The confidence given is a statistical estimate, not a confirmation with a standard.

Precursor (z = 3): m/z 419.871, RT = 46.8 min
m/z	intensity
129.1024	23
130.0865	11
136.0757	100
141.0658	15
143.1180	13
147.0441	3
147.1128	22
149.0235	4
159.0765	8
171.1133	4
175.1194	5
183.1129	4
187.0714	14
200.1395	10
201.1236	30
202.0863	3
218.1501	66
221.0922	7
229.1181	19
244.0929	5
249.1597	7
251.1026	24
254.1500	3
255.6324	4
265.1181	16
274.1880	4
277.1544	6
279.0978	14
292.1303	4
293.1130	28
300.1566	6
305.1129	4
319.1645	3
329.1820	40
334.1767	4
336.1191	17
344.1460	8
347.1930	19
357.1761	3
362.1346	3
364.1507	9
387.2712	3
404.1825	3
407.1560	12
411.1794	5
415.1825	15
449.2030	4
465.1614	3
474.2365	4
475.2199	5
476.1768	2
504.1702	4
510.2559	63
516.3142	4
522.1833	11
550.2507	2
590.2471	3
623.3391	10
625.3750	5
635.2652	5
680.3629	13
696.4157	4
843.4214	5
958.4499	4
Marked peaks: y1 (147.11); y2 (218.15); y3 (347.19); y4 (510.26); y4++ (255.63); y5 (623.34); y6 (680.36); y7 (843.42); y8 (958.45); b2 (187.07); b3 (300.16); b4 (415.18); b6 (635.27); y1-H2O (129.10); y1-NH3 (130.09); y2-H2O (200.14); y2-NH3 (201.12); y3-H2O (329.18); a2 (159.08); internal GL-CO (143.12); internal GL (171.11); internal YG (221.09); internal DI (229.12); internal LY-CO (249.16); internal DY-CO (251.10); internal YE-CO (265.12); internal LY (277.15); internal DY (279.10); internal YE (293.11); internal YGL (334.18); internal DYG (336.12); internal DID (344.15); internal YEA (364.15); internal IDYG (449.20); imm Y (136.08)
Top hit: ADIDYGLYEAK, firm
Elemental formula: C57H84N12O20
Monoisotopic mass: 1256.5925 Da
Intensity explained: 83%
Cleavages seen: 9 of 10
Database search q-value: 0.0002
From protein: Small ribosomal subunit protein uS3 (rpsC, P9WH37)
Location: 180-190
Taxon: Mycobacterium tuberculosis
Neutral mass: 1256.591 Da
Residues the ladder does not order: A1-D2

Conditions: The specimen is from Mycobacterium tuberculosis TBR27. Sample conditions: material: inner membrane domain fraction; medium: Middlebrook 7H9 with OADC. Digestion: trypsin. The spectra were recorded on Q Exactive.